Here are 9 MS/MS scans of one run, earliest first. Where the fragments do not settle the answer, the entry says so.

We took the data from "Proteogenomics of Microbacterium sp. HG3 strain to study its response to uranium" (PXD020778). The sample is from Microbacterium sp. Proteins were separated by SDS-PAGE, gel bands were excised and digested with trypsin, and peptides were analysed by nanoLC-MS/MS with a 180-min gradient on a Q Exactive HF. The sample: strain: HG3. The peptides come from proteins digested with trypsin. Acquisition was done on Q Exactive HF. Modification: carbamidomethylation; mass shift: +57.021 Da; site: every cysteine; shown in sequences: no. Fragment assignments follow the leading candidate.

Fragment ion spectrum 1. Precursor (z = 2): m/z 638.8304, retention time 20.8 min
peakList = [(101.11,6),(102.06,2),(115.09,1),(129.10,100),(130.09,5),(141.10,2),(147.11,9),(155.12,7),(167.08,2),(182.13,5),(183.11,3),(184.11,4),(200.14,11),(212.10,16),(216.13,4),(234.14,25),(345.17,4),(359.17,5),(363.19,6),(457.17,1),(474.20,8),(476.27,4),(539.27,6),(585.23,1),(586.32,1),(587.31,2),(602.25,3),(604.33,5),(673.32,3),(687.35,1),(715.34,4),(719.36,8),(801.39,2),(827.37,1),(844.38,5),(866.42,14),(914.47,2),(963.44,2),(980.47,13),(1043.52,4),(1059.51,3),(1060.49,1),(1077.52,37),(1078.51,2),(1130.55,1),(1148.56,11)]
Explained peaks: {"147.11": "y1+ +K", "234.14": "y2+ +S", "363.19": "y3+ +E", "476.27": "y4+ +L", "604.33": "y5+ +Q", "719.36": "y6+ +D", "866.42": "y7+ +F", "980.47": "y8+ +N", "1077.52": "y9+ +P", "539.27": "y9++", "1148.56": "y10+ +A", "200.14": "b2+ +KA", "673.32": "b6+", "801.39": "b7+ +Q", "914.47": "b8+ +L", "1043.52": "b9+ +E", "1130.55": "b10+ +S", "129.10": "y1-H2O+", "130.09": "y1-NH3+", "216.13": "y2-H2O+", "345.17": "y3-H2O+", "586.32": "y5-H2O+", "587.31": "y5-NH3+", "963.44": "y8-NH3+", "1059.51": "y9-H2O+", "1060.49": "y9-NH3+", "182.13": "b2-H2O+", "183.11": "b2-NH3+", "101.11": "a1+", "184.11": "PN-CO internal", "212.10": "PN internal", "359.17": "PNF internal", "474.20": "PNFD internal", "602.25": "PNFDQ internal", "715.34": "PNFDQL internal", "102.06": "E immonium"}
ID: KAPNFDQLESK 0.99
Elemental formula: C56H89N15O19
Monoisotopic mass: 1275.6459 Da
Precursor mass error: +0.3 ppm
Source protein: F0F1 ATP synthase subunit beta (atpD, A0ACD4B2A3)
Order not fixed by the main ion series: none

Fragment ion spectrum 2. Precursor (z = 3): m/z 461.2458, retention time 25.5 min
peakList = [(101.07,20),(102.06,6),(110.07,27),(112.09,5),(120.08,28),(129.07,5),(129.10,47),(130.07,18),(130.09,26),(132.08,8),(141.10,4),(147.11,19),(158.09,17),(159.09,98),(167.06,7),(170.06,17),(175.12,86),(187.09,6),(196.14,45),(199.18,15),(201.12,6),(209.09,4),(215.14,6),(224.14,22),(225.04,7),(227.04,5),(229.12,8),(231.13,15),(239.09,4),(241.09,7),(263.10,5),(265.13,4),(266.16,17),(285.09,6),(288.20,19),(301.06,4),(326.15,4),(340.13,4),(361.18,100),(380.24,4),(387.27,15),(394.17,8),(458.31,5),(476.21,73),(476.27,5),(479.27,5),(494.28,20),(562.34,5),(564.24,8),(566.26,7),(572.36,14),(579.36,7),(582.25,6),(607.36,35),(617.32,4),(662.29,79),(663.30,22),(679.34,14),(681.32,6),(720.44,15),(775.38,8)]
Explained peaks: {"175.12": "y1+ +R", "361.18": "y3+ +GE", "476.21": "y4+ +D", "662.29": "y5+ +W", "775.38": "y6+ +L", "266.16": "b2+ +KH", "494.28": "b4+ +VE", "607.36": "b5+ +I", "720.44": "b6+ +L", "158.09": "y1-NH3+", "579.36": "a5+", "201.12": "VE-CO internal", "229.12": "VE internal", "102.06": "E immonium", "110.07": "H immonium", "112.09": "R-NH3 immonium", "159.09": "W immonium"}
ID: KHVEILWDGER 0.99
Elemental formula: C62H96N18O18
Monoisotopic mass: 1380.7150 Da
Precursor mass error: +0.4 ppm
Order not fixed by the main ion series: K1-H2, V3-E4, G9-E10

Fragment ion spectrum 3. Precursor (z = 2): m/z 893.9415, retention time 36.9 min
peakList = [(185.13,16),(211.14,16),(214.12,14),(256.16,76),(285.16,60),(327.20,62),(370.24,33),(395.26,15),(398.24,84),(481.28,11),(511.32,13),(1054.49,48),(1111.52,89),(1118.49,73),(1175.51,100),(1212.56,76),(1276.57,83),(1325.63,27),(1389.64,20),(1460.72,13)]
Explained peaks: {"1118.49": "y9+", "1175.51": "y10+ +G", "1276.57": "y11+ +T", "1389.64": "y12+ +L", "256.16": "b3+ +AAI", "327.20": "b4+ +A", "398.24": "b5+ +A", "511.32": "b6+ +L", "1054.49": "y9-CH4SO+", "1111.52": "y10-CH4SO+", "1212.56": "y11-CH4SO+", "370.24": "a5+", "185.13": "AI internal"}
ID: AAIAALTGPQNEAEQM(ox)R 0.90
Elemental formula: C73H123N23O27S
Monoisotopic mass: 1785.8679 Da
Precursor mass error: +0.3 ppm
Order not fixed by the main ion series: A1-I3, P9-R17

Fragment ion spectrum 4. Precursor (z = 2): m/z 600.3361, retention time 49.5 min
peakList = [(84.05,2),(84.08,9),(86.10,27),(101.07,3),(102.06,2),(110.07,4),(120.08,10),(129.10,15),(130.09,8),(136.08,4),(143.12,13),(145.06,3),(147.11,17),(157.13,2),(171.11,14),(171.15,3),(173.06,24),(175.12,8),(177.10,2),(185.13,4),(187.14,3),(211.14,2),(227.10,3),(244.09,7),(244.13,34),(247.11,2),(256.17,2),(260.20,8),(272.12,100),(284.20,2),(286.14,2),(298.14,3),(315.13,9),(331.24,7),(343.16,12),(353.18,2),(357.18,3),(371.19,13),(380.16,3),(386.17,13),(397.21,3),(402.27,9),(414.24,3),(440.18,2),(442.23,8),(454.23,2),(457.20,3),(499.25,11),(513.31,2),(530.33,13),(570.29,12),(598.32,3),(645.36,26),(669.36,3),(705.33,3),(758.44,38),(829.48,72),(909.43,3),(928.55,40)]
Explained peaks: {"147.11": "y1+ +K", "260.20": "y2+ +I", "331.24": "y3+ +A", "402.27": "y4+ +A", "530.33": "y5+ +Q", "645.36": "y6+ +D", "758.44": "y7+ +I", "829.48": "y8+ +A", "928.55": "y9+ +V", "173.06": "b2+ +DG", "272.12": "b3+ +V", "371.19": "b4+ +V", "442.23": "b5+ +A", "129.10": "y1-H2O+", "130.09": "y1-NH3+", "513.31": "y5-NH3+", "353.18": "b4-H2O+", "145.06": "a2+", "244.13": "a3+", "414.24": "a5+", "143.12": "VA-CO internal", "157.13": "AI-CO internal", "171.11": "VA internal", "185.13": "AI internal", "244.09": "DQ internal", "256.17": "GVV internal", "284.20": "VAI internal", "315.13": "DQA internal", "386.17": "DQAA internal", "84.05": "Q-NH3 immonium", "84.08": "K-NH3 immonium", "86.10": "L/I immonium", "101.07": "Q immonium"}
ID: DGVVAIDQAAIK 0.99
Elemental formula: C52H90N14O18
Monoisotopic mass: 1198.6558 Da
Precursor mass error: +1.6 ppm
Order not fixed by the main ion series: D1-G2

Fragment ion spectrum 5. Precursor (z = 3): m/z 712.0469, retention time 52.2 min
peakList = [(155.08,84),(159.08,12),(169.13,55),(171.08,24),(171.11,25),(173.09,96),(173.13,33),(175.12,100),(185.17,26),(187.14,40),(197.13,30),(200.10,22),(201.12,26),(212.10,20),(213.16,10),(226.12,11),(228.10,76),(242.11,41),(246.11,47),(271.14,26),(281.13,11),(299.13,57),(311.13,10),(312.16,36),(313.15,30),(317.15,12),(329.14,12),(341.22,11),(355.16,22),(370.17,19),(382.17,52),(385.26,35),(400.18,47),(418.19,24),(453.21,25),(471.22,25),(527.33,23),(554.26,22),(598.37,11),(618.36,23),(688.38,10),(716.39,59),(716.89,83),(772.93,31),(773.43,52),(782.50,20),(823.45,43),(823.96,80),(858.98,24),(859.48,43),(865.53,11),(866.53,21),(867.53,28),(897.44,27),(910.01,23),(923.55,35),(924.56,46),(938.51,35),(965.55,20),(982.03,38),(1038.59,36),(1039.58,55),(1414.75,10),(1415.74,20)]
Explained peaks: {"175.12": "y1+ +R", "385.26": "y3+ +PL", "782.50": "y6+ +LRQ", "716.39": "y13++", "772.93": "y14++ +I", "823.45": "y15++ +T", "858.98": "y16++ +A", "173.09": "b2+ +AT", "317.15": "b4+ +SG", "418.19": "b5+ +T", "965.55": "y8-NH3+", "1414.75": "y13-NH3+", "155.08": "b2-H2O+", "242.11": "b3-H2O+", "299.13": "b4-H2O+", "400.18": "b5-H2O+", "471.22": "b6-H2O+", "228.10": "TSG-H2O internal", "246.11": "TSG internal", "716.89": "y13++ isotope", "773.43": "y14++ isotope", "823.96": "y15++ isotope", "859.48": "y16++ isotope"}
ID: ATSGTATIGGTAYAELRQPLR 0.50 / ATSGTATIGGATYAELRQPLR 0.40
Another sequence also explains some of the peaks.

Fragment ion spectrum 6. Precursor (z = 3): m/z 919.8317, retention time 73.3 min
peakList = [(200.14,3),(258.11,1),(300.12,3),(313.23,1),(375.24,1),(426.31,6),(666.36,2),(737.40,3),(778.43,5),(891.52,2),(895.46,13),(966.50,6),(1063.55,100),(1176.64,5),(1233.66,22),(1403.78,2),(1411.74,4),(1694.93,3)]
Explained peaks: {"375.24": "y3+ +SLR", "666.36": "y5+ +YQ", "737.40": "y6+ +A", "895.46": "y8+ +GT", "966.50": "y9+ +A", "1063.55": "y10+ +P", "1176.64": "y11+ +I", "1233.66": "y12+ +G", "1403.78": "y14+ +GI", "313.23": "b3+ +LAK", "426.31": "b4+ +L", "1411.74": "b15+", "1694.93": "b18+ +IGI", "200.14": "AK internal", "258.11": "AEG internal", "300.12": "PDS internal"}
ID: LAKLPDSVTTAEGAGIGIPAGTAYQSLR 0.90
Elemental formula: C121H201N33O40
Monoisotopic mass: 2756.4709 Da
Precursor mass error: +0.9 ppm
Order not fixed by the main ion series: L1-K3, P5-A14, G21-T22, Y24-Q25, S26-R28

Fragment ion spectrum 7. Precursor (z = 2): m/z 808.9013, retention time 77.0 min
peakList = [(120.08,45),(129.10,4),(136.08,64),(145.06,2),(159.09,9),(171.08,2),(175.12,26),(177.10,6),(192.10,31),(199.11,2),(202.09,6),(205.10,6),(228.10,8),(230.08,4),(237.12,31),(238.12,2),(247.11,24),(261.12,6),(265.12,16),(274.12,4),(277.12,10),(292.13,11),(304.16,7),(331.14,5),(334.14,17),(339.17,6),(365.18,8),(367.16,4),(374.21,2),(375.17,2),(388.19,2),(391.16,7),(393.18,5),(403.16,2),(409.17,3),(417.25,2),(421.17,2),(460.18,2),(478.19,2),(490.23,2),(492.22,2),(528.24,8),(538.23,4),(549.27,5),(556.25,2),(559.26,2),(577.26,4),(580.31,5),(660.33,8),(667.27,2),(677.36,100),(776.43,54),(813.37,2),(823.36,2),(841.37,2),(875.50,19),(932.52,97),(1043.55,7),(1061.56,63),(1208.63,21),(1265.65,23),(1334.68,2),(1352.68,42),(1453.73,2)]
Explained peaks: {"175.12": "y1+ +R", "304.16": "y2+ +E", "417.25": "y3+ +I", "580.31": "y4+ +Y", "677.36": "y5+ +P", "776.43": "y6+ +V", "875.50": "y7+ +V", "932.52": "y8+ +G", "1061.56": "y9+ +E", "1208.63": "y10+ +F", "1265.65": "y11+ +G", "1352.68": "y12+ +S", "1453.73": "y13+ +T", "265.12": "b2+ +YT", "409.17": "b4+ +SG", "556.25": "b5+ +F", "841.37": "b8+ +EGV", "660.33": "y5-NH3+", "1043.55": "y9-H2O+", "1334.68": "y12-H2O+", "247.11": "b2-H2O+", "334.14": "b3-H2O+", "391.16": "b4-H2O+", "538.23": "b5-H2O+", "667.27": "b6-H2O+", "823.36": "b8-H2O+", "237.12": "a2+", "528.24": "a5+", "813.37": "a8+", "145.06": "SG internal", "177.10": "GF-CO internal", "205.10": "GF internal", "261.12": "PY internal", "274.12": "SGF-H2O internal", "277.12": "FE internal", "292.13": "SGF internal", "374.21": "PYI internal", "393.18": "TSGF internal", "120.08": "F immonium", "136.08": "Y immonium"}
ID: YTSGFEGVVPYIER 0.99
Elemental formula: C75H109N17O23
Monoisotopic mass: 1615.7882 Da
Precursor mass error: -0.1 ppm
Source protein: UvrABC system protein A (uvrA, A0AAJ5VDV8)
Order not fixed by the main ion series: none

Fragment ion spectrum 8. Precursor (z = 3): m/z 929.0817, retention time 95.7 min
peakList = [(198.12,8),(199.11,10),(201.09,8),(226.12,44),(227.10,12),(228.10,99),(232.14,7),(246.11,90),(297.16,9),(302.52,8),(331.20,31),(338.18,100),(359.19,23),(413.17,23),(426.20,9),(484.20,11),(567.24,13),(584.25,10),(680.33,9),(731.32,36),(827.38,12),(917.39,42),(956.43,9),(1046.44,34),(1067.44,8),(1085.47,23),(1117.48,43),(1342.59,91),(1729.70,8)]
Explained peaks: {"338.18": "y2+ +YR", "584.25": "y4+ +MD", "731.32": "y5+ +F", "917.39": "y6+ +W", "1046.44": "y7+ +E", "1117.48": "y8+ +A", "1342.59": "y10+ +PQ", "1729.70": "y13+ +EEE", "246.11": "b3+ +SSA", "359.19": "b4+ +I", "228.10": "b3-H2O+", "331.20": "a4+", "198.12": "PQ-CO internal", "199.11": "PE-CO internal", "201.09": "EA internal", "226.12": "PQ internal", "227.10": "PE internal", "297.16": "PQA internal", "413.17": "PEGE internal", "484.20": "EEPQ internal"}
ID: SSAIPEGEATLEEEPQAEWFMDYR 0.90
Elemental formula: C122H177N29O44S
Monoisotopic mass: 2784.2225 Da
Precursor mass error: +0.3 ppm
Order not fixed by the main ion series: S1-A3, P5-L11, P15-Q16, M21-D22, Y23-R24

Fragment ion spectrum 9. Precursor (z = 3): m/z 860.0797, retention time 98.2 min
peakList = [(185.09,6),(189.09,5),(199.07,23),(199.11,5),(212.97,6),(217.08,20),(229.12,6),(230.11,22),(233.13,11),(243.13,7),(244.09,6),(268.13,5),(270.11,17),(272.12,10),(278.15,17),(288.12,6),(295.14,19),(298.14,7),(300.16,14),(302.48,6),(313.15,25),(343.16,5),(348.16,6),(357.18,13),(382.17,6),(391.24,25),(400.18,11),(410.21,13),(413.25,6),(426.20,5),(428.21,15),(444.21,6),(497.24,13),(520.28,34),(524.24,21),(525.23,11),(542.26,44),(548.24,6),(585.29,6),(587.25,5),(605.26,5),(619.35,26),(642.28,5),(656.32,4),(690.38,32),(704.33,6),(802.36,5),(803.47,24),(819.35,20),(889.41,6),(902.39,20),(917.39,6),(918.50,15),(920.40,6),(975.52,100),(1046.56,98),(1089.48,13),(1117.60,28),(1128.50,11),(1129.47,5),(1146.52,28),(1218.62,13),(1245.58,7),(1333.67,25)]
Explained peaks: {"278.15": "y2+ +MK", "391.24": "y3+ +L", "520.28": "y4+ +E", "619.35": "y5+ +V", "690.38": "y6+ +A", "803.47": "y7+ +L", "918.50": "y8+ +D", "975.52": "y9+ +G", "1046.56": "y10+ +A", "1117.60": "y11+ +A", "1218.62": "y12+ +T", "1333.67": "y13+ +D", "230.11": "b3+ +AAS", "428.21": "b5+ +PT", "542.26": "b6+ +N", "802.36": "b8+ +PY", "889.41": "b9+ +S", "1089.48": "b11+ +EA", "1146.52": "b12+ +G", "1245.58": "b13+ +V", "410.21": "b5-H2O+", "524.24": "b6-H2O+", "525.23": "b6-NH3+", "1128.50": "b12-H2O+", "1129.47": "b12-NH3+", "185.09": "SP internal", "189.09": "SE-CO internal", "199.07": "SE-H2O internal", "199.11": "PT internal", "217.08": "SE internal", "229.12": "DL internal", "243.13": "EL internal", "244.09": "AGD internal", "270.11": "SEA-H2O internal", "272.12": "GVD internal", "288.12": "SEA internal", "295.14": "PTN-H2O internal", "300.16": "DLA internal", "313.15": "PTN internal", "343.16": "AGVD internal", "348.16": "PYS internal", "357.18": "ASPT internal", "400.18": "SPTN internal", "548.24": "PYSEA internal"}
ID: AASPTNPYSEAGVDTAAGDLAVELMK 0.99
Elemental formula: C110H176N28O41S
Monoisotopic mass: 2577.2268 Da
Precursor mass error: -3.7 ppm
Source protein: Phosphoribosylformylglycinamidine cyclo-ligase (purM, A0AAJ6APH3)
Order not fixed by the main ion series: A1-S3, P4-T5, P7-Y8, E10-A11, M25-K26